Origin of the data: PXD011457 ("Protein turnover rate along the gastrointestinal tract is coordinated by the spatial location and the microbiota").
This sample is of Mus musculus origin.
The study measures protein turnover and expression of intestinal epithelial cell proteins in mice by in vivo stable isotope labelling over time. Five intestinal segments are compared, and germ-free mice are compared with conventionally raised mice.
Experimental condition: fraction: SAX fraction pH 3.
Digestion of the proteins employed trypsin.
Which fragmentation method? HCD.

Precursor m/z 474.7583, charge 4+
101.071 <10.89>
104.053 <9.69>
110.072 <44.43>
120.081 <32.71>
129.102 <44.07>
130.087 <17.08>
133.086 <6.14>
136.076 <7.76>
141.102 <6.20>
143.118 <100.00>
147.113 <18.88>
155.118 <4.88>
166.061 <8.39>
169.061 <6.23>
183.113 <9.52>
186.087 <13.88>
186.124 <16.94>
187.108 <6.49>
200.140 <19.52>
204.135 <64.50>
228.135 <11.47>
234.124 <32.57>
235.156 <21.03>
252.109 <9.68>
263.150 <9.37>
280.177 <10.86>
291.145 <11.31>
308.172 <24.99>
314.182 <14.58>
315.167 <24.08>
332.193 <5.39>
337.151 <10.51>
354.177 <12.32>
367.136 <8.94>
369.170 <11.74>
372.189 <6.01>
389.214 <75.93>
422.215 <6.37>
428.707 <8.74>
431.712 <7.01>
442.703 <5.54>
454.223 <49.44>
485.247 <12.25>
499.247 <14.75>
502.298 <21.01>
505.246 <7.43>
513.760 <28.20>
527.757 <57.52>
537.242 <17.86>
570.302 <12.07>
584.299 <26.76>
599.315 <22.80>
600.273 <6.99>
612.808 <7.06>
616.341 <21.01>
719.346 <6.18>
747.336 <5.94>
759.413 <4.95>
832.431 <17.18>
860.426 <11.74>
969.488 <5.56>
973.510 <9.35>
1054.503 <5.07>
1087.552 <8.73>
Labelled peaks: 101.071 (immonium Q), 110.072 (immonium H), 120.081 (immonium F), 129.102 (y1-H2O), 130.087 (y1-NH3), 143.118 (a1), 147.113 (y1), 186.087 (internal GQ), 186.124 (y2-H2O), 187.108 (y2-NH3), 200.140 (internal IN-CO), 204.135 (y2), 228.135 (internal IN), 252.109 (internal HN), 280.177 (a2), 308.172 (b2), 314.182 (y3-H2O), 315.167 (y3-NH3), 332.193 (y3), 367.136 (internal HND), 372.189 (y4-NH3), 389.214 (y4), 422.215 (b3), 454.223 (b7^2), 502.298 (y5), 527.757 (b8^2), 537.242 (b4), 584.299 (b9^2), 599.315 (y6-NH3), 616.341 (y6), 1054.503 (b8)
Shortlist:
1) (+57.02)-IHNDVDRFLINLGQGK | leaning
2) IH(+57.02)NDVDRFLINLGQGK | doubtful
The fragments leave the site open.